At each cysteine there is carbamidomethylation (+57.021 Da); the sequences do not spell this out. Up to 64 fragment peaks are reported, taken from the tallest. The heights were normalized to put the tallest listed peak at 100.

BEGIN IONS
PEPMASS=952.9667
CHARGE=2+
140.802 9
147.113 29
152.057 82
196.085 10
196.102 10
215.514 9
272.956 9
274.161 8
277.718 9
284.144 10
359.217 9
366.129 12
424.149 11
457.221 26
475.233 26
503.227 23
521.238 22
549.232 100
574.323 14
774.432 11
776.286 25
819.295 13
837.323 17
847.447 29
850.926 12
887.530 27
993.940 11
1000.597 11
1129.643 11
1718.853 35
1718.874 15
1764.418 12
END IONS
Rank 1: [-17.0265]-QDNTGNYEILSIGGVDVK, probability 0.90
Elemental formula: C82H129N21O31; Calculated monoisotopic mass: 1903.9163 Da; Intensity explained: 21%; Bond coverage: 6 of 17; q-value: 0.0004; Source protein: Methyltransferase domain-containing protein (metl-13, Q17539); Position in protein: 355-372; Organism: Caenorhabditis elegans; Residues the ladder does not order: Q1-Y7, S11-I12, G13-V17
Fragment annotation:
mz,ion
147.113,y1
887.530,y9
776.286,b7
574.323,y6
1129.643,y11
1000.597,y10
424.149,b4-H2O
774.432,y8

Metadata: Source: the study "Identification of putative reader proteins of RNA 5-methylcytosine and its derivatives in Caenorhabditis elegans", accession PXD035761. This sample is of Caenorhabditis elegans origin. The sample: material: whole worm lysate, RNA bait pulldown; time: gravid adult; medium: NGM plates with E. coli HB101. Protease: trypsin. Data acquired on Q Exactive. The software merged each recognised isotope cluster into one peak at charge 1.